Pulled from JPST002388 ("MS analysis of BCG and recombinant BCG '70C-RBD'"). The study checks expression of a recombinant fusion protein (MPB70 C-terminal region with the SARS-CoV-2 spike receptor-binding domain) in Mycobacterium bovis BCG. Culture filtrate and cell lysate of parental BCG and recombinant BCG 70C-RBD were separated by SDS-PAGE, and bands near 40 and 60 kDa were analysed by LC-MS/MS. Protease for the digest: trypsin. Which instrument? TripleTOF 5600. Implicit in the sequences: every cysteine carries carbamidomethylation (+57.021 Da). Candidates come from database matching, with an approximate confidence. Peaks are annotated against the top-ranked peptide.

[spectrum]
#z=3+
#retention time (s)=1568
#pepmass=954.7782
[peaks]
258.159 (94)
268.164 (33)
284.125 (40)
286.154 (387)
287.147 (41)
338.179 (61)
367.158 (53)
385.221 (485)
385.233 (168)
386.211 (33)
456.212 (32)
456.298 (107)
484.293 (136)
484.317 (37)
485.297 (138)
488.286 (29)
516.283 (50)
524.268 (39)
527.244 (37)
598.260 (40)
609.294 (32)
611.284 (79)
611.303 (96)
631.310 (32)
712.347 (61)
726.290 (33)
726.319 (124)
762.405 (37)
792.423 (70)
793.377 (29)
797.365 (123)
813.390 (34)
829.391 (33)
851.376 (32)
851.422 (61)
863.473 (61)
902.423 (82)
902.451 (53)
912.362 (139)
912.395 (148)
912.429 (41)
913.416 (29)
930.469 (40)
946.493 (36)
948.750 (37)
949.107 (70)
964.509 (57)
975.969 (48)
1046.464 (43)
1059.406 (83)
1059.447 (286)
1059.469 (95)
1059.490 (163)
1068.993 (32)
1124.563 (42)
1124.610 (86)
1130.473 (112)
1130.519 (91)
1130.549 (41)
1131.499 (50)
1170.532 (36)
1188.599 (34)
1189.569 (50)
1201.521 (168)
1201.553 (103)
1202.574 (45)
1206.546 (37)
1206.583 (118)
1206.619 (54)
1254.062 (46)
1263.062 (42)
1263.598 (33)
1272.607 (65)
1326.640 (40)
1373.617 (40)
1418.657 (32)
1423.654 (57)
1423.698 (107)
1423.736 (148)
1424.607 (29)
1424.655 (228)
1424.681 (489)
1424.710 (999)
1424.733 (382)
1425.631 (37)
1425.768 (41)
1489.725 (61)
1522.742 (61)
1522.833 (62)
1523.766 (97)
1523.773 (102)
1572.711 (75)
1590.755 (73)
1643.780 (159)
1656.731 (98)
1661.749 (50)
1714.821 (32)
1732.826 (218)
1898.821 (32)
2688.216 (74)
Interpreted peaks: 284.13 is int. PDA, 338.18 is y2, 456.21 is int. PDATA, 488.29 is a5, 516.28 is b5, 524.27 is y3, 527.24 is int. PDATAA, 611.30 is y4, 631.31 is b6, 726.32 is y5, 797.37 is y6, 851.38 is b8, 912.40 is y7, 946.49 is b9-H2O, 948.75 is prec-H2O 3+, 949.11 is prec-NH3 3+, 964.51 is b9, 1059.45 is y8, 1130.47 is y9, 1188.60 is b11-H2O, 1189.57 is b11-NH3, 1201.52 is y10, 1206.58 is b11, 1272.61 is y11, 1373.62 is y12, 1418.66 is b13, 1489.73 is b14, 1572.71 is b15-H2O, 1590.76 is b15, 1643.78 is b16-H2O, 1656.73 is y15, 1661.75 is b16, 1714.82 is b17-H2O, 1732.83 is b17, 1898.82 is y17, 2688.22 is b25
Proposed peptide: GPTLFDGYLNQPDATAAAFDADSWYR
Probability correct: 90%
Not ruled out: none in contention
Chemical formula: C130H180N32O42 | Monoisotopic mass: 2861.2933 Da | Error: +6.8 ppm | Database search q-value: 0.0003 | Residues whose order the peaks leave open: G1-F5, G7-Y8, N10-Q11, P12-D13
Looks chimeric with: VWVVPSDFNAALQGFTR (2+, m/z 954.00): 286.15 is b2, 385.22 is b3, 484.29 is b4, 863.47 is y8, 930.47 is b8, 1326.64 is y12, 1423.70 is y13